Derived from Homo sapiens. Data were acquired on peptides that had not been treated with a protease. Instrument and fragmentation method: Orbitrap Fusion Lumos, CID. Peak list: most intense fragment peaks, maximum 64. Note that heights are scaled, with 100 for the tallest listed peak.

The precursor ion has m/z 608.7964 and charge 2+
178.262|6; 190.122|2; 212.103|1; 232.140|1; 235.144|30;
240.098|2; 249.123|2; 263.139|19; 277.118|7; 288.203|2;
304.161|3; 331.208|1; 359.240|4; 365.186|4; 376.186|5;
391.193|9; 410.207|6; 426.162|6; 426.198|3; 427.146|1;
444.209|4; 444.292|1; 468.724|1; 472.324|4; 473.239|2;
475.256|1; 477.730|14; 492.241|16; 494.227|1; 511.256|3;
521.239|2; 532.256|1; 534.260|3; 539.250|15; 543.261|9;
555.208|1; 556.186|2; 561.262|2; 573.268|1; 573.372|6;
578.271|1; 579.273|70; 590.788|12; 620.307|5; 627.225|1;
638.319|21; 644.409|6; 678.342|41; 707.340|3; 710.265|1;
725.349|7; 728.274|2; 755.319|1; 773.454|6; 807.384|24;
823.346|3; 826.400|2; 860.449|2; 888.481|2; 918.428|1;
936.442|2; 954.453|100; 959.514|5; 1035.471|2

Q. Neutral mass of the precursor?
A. 1215.578 Da, obtained as 2 × (m/z − 1.00728).

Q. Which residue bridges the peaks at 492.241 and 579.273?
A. Taking the difference yields 87.032, in agreement with serine (S), residue mass 87.032.

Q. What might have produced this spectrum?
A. YVFEVSTSER (prob. 99%)

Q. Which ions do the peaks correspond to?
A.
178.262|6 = unknown; 190.122|2 = unknown; 212.103|1 = unknown; 232.140|1 = unknown; 235.144|30 = a2;
240.098|2 = unknown; 249.123|2 = int(FE-CO); 263.139|19 = b2; 277.118|7 = int(FE); 288.203|2 = unknown;
304.161|3 = y2; 331.208|1 = unknown; 359.240|4 = unknown; 365.186|4 = unknown; 376.186|5 = int(VFE);
391.193|9 = y3; 410.207|6 = b3; 426.162|6 = unknown; 426.198|3 = unknown; 427.146|1 = unknown;
444.209|4 = unknown; 444.292|1 = unknown; 468.724|1 = y8-H2O^2; 472.324|4 = unknown; 473.239|2 = unknown;
475.256|1 = int(VFEV); 477.730|14 = y8^2; 492.241|16 = y4; 494.227|1 = unknown; 511.256|3 = a4;
521.239|2 = b4-H2O; 532.256|1 = unknown; 534.260|3 = unknown; 539.250|15 = b4; 543.261|9 = unknown;
555.208|1 = unknown; 556.186|2 = unknown; 561.262|2 = y5-H2O; 573.268|1 = unknown; 573.372|6 = unknown;
578.271|1 = unknown; 579.273|70 = y5; 590.788|12 = unknown; 620.307|5 = b5-H2O; 627.225|1 = unknown;
638.319|21 = b5; 644.409|6 = unknown; 678.342|41 = y6; 707.340|3 = b6-H2O; 710.265|1 = unknown;
725.349|7 = b6; 728.274|2 = unknown; 755.319|1 = unknown; 773.454|6 = unknown; 807.384|24 = y7;
823.346|3 = unknown; 826.400|2 = b7; 860.449|2 = unknown; 888.481|2 = unknown; 918.428|1 = unknown;
936.442|2 = y8-H2O; 954.453|100 = y8; 959.514|5 = unknown; 1035.471|2 = unknown
Probably co-isolated: QEADEATLARL, charge 2, m/z 608.81; its peaks: 288.203 (y2) | 359.240 (y3) | 472.324 (y4) | 573.372 (y5) | 644.409 (y6) | 773.454 (y7) | 888.481 (y8) | 959.514 (y9)